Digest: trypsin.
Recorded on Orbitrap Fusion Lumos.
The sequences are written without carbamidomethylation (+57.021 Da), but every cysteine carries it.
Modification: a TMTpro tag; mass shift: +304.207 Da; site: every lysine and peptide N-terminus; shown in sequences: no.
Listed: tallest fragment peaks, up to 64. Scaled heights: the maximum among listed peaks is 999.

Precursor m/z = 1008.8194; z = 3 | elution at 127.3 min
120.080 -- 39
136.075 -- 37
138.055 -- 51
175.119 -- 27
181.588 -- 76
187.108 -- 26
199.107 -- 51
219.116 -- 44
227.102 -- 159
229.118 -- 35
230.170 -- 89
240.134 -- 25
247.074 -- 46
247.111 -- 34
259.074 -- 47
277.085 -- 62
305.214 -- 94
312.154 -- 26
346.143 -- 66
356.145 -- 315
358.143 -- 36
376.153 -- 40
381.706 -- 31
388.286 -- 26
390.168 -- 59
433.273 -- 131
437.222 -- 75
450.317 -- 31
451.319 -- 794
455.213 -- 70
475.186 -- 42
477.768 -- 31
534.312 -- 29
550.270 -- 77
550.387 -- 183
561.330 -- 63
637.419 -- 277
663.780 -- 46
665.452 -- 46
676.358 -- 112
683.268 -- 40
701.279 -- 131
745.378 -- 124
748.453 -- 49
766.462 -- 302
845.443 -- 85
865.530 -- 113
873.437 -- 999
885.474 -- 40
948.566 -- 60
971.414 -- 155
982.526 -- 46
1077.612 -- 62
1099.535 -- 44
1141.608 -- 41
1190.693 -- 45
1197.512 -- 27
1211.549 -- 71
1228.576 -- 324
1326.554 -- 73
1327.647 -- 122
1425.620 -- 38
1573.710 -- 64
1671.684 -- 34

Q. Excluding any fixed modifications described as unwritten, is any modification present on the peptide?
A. Yes. Modification(s): phosphorylation on S4 and oxidation on M15.

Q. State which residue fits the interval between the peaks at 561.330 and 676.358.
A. Gap: 115.028 | Match: aspartate (D) | Residue mass: 115.027

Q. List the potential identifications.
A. {"QQDS(ph)QPEEVMDVLEM(ox)VESVK": "99%"}

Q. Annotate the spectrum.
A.
internal SV: 187.108
internal PE-CO: 199.107
internal M(ox)V-CO: 219.116
internal PE: 227.102
internal EV: 229.118
internal MD: 247.074
internal M(ox)V: 247.111
internal EM(ox)-H2O: 259.074
internal EM(ox): 277.085
tag ion: 305.214
internal VMD: 346.143
internal PEE: 356.145
internal EM(ox)V-H2O: 358.143
internal EM(ox)V: 376.153
internal LEM(ox): 390.168
b1+: 433.273
y1+: 451.319
internal PEEV: 455.213
internal EVMD: 475.186
y2+: 550.387
b2+: 561.330
y3+: 637.419
b3+: 676.358
internal PEEVMD: 701.279
b4-H3PO4+: 745.378
y4-H2O+: 748.453
y4+: 766.462
y5+: 865.530
b5-H3PO4+: 873.437
y6-CH4SO+: 948.566
b5+: 971.414
y7-CH4SO+: 1077.612
b7-H3PO4+: 1099.535
y7+: 1141.608
y8-CH4SO+: 1190.693
b7+: 1197.512
b8-H3PO4+: 1228.576
b8+: 1326.554
b9-H3PO4+: 1327.647
b9+: 1425.620
b11-H3PO4+: 1573.710
b11+: 1671.684

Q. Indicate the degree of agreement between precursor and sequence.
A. Calculation gives m/z 1008.8195, hence an error of -0.1 ppm.

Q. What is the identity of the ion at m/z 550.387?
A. m/z 550.387: y2+, the last 2 residues (VK), charge 1+.

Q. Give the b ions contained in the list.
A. b1, b2, b3, b5, b7, b8, b9 and b11.